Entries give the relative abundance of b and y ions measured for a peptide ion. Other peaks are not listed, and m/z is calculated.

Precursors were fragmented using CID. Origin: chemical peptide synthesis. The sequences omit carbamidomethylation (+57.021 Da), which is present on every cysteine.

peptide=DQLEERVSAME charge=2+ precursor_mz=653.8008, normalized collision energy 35
580.27 | 100 [b10^2]
1028.50 | 41 [b9]
514.75 | 25 [b9^2]
957.46 | 23 [b8]
870.43 | 21 [b7]
1159.54 | 18 [b10]
279.10 | 16 [y2]
596.29 | 15 [y10^2]
950.42 | 13 [y8]
1063.51 | 13 [y9]
821.38 | 12 [y7]
437.17 | 9 [y4]
350.14 | 8 [y3]
532.26 | 8 [y9^2]
536.24 | 8 [y5]
771.36 | 8 [b6]
244.09 | 7 [b2]
486.22 | 6 [b4]
615.26 | 6 [b5]
692.34 | 6 [y6]
357.18 | 5 [b3]
386.19 | 4 [b6^2]
411.19 | 2 [y7^2]
479.24 | 2 [b8^2]
435.72 | 1 [b7^2]
475.72 | 1 [y8^2]

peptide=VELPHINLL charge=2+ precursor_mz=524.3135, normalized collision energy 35
819.51 | 100 [y7]
706.42 | 69 [y6]
229.12 | 66 [b2]
458.77 | 61 [b8^2]
916.53 | 28 [b8]
803.44 | 24 [b7]
342.20 | 19 [b3]
689.40 | 17 [b6]
402.22 | 11 [b7^2]
410.26 | 9 [y7^2]
245.19 | 8 [y2]
948.55 | 7 [y8]
576.31 | 6 [b5]
609.37 | 5 [y5]
359.23 | 4 [y3]
472.31 | 3 [y4]
474.78 | 2 [y8^2]
439.26 | 1 [b4]

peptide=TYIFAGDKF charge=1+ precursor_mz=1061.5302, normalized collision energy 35
684.34 | 100 [y6]
768.36 | 65 [b7]
797.42 | 62 [y7]
537.27 | 54 [y5]
896.45 | 41 [b8]
466.23 | 36 [y4]
596.31 | 28 [b5]
378.20 | 16 [b3]
525.27 | 14 [b4]
653.33 | 10 [b6]
409.21 | 5 [y3]
960.48 | 5 [y8]

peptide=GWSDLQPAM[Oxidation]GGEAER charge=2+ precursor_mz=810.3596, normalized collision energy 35
933.41 | 100 [y9]
687.31 | 29 [b6]
1061.47 | 15 [y10]
559.25 | 11 [b5]
688.81 | 9 [y13^2]
618.28 | 7 [y6]
1002.43 | 5 [b9]
531.24 | 4 [y10^2]
765.32 | 3 [y7]
1174.55 | 3 [y11]
446.17 | 2 [b4]
781.85 | 2 [y14^2]
836.36 | 2 [y8]
855.40 | 2 [b8]
1245.52 | 2 [b12]
1289.58 | 2 [y12]
1445.60 | 2 [b14]
375.20 | 1 [y3]
561.26 | 1 [y5]
784.36 | 1 [b7]

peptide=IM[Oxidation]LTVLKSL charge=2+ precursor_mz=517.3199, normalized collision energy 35
773.51 | 100 [y7]
660.43 | 43 [y6]
460.31 | 36 [y4]
261.13 | 32 [b2]
451.77 | 25 [b8^2]
347.23 | 23 [y3]
219.13 | 21 [y2]
687.41 | 20 [b6]
815.51 | 20 [b7]
374.21 | 16 [b3]
559.38 | 16 [y5]
574.33 | 14 [b5]
920.55 | 11 [y8]
475.26 | 9 [b4]
902.54 | 7 [b8]
408.26 | 4 [b7^2]

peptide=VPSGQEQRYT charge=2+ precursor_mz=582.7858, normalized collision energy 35
533.25 | 100 [y9^2]
968.44 | 18 [y8]
523.26 | 16 [b9^2]
567.29 | 9 [y4]
881.41 | 8 [y7]
441.73 | 7 [b8^2]
696.33 | 7 [y5]
882.44 | 6 [b8]
439.23 | 4 [y3]
484.73 | 3 [y8^2]
598.28 | 3 [b6]
1065.50 | 3 [y9]
197.13 | 2 [b2]
469.24 | 2 [b5]
824.39 | 2 [y6]
283.13 | 1 [y2]
284.16 | 1 [b3]
726.34 | 1 [b7]

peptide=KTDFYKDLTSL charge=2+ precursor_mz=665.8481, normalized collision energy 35
548.29 | 100 [y5]
1202.59 | 95 [y10]
600.30 | 81 [b10^2]
986.52 | 75 [y8]
1101.55 | 66 [y9]
839.45 | 60 [y7]
783.40 | 58 [b6]
1011.51 | 58 [b8]
556.78 | 55 [b9^2]
1112.56 | 36 [b9]
655.31 | 34 [b5]
492.25 | 33 [b4]
676.39 | 32 [y6]
898.43 | 31 [b7]
345.18 | 29 [b3]
601.80 | 21 [y10^2]
219.13 | 16 [y2]
551.28 | 13 [y9^2]
433.27 | 9 [y4]
493.76 | 9 [y8^2]
230.15 | 8 [b2]
320.18 | 6 [y3]
328.16 | 5 [b5^2]
506.26 | 2 [b8^2]
1199.59 | 2 [b10]

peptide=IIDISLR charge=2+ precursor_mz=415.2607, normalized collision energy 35
603.35 | 100 [y5]
227.18 | 29 [b2]
375.24 | 8 [y3]
342.20 | 7 [b3]
488.32 | 7 [y4]
716.43 | 5 [y6]
288.20 | 3 [y2]
455.29 | 3 [b4]
175.12 | 1 [y1]

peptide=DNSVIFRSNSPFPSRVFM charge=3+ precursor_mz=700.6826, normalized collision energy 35
842.94 | 100 [y14^2]
736.38 | 47 [y6]
975.99 | 42 [b17^2]
682.83 | 40 [b12^2]
786.39 | 40 [y13^2]
490.75 | 39 [y8^2]
935.99 | 32 [y16^2]
892.47 | 30 [y15^2]
552.30 | 25 [y4]
902.46 | 23 [b16^2]
980.50 | 21 [y8]
1120.54 | 16 [b10]
560.77 | 14 [b10^2]
639.33 | 11 [y5]
712.86 | 11 [y12^2]
368.69 | 10 [y6^2]
883.45 | 9 [y7]
529.26 | 8 [b5]
416.18 | 7 [b4]
534.27 | 7 [y9^2]
591.29 | 6 [y10^2]
634.81 | 6 [y11^2]
919.46 | 6 [b8]
852.93 | 5 [b15^2]
1033.51 | 5 [b9]
230.08 | 4 [b2]
609.30 | 4 [b11^2]
832.43 | 4 [b7]
297.13 | 3 [y2]
317.11 | 3 [b3]
676.33 | 3 [b6]
442.23 | 2 [y7^2]
731.36 | 2 [b13^2]
774.88 | 2 [b14^2]
1067.53 | 2 [y9]
1364.66 | 2 [b12]
517.26 | 1 [b9^2]
1181.58 | 1 [y10]

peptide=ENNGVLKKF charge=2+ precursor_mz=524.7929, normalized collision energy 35
805.49 | 100 [y7]
403.25 | 79 [y7^2]
442.25 | 79 [b8^2]
294.18 | 69 [y2]
244.09 | 59 [b2]
691.45 | 48 [y6]
422.28 | 34 [y3]
535.36 | 31 [y4]
755.40 | 31 [b7]
883.50 | 28 [b8]
514.23 | 24 [b5]
166.09 | 21 [y1]
627.31 | 21 [b6]
415.16 | 17 [b4]
358.14 | 14 [b3]
634.43 | 10 [y5]
378.21 | 7 [b7^2]
460.27 | 7 [y8^2]
268.18 | 3 [y4^2]

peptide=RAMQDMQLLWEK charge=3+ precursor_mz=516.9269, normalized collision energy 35
487.73 | 100 [b8^2]
575.32 | 65 [y4]
544.27 | 64 [b9^2]
462.23 | 61 [y3]
688.40 | 61 [y5]
431.19 | 54 [b7^2]
602.27 | 54 [b5]
816.46 | 45 [y6]
474.25 | 40 [y7^2]
367.16 | 37 [b6^2]
701.83 | 34 [b11^2]
637.31 | 27 [b10^2]
408.73 | 24 [y6^2]
344.71 | 20 [y5^2]
733.31 | 19 [b6]
861.37 | 16 [b7]
276.16 | 11 [y2]
359.19 | 9 [b3]
301.64 | 7 [b5^2]
288.16 | 4 [y4^2]
974.45 | 4 [b8]
244.13 | 3 [b4^2]
661.32 | 3 [y10^2]
228.15 | 2 [b2]
531.77 | 2 [y8^2]
947.50 | 2 [y7]
1062.53 | 2 [y8]
595.80 | 1 [y9^2]
1087.54 | 1 [b9]

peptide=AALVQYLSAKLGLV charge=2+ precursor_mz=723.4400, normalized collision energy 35
664.90 | 100 [b13^2]
687.44 | 42 [y7]
529.37 | 40 [y5]
608.36 | 38 [b12^2]
600.41 | 37 [y6]
759.44 | 32 [b7]
917.51 | 28 [b9]
646.36 | 26 [b6]
800.52 | 23 [y8]
963.59 | 22 [y9]
1158.69 | 22 [b11]
1215.71 | 22 [b12]
687.92 | 21 [y13^2]
1045.60 | 19 [b10]
1091.65 | 16 [y10]
846.47 | 14 [b8]
401.28 | 13 [y4]
652.40 | 11 [y12^2]
483.29 | 9 [b5]
579.85 | 7 [b11^2]
595.86 | 7 [y11^2]
355.23 | 6 [b4]
523.31 | 6 [b10^2]
231.17 | 3 [y2]
256.17 | 3 [b3]
288.19 | 3 [y3]
1190.71 | 3 [y11]
1328.79 | 3 [b13]
546.33 | 2 [y10^2]
400.77 | 1 [y8^2]

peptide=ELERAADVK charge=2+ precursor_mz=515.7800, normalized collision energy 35
785.38 | 100 [b7]
246.18 | 43 [y2]
451.26 | 29 [y8^2]
884.45 | 23 [b8]
503.28 | 17 [y5]
394.72 | 6 [y7^2]
659.38 | 5 [y6]
670.35 | 4 [b6]
432.25 | 3 [y4]
442.73 | 3 [b8^2]
788.43 | 3 [y7]
147.11 | 2 [y1]
330.20 | 2 [y6^2]
361.21 | 2 [y3]
372.18 | 2 [b3]
393.19 | 2 [b7^2]
528.28 | 2 [b4]
599.31 | 2 [b5]
300.16 | 1 [b5^2]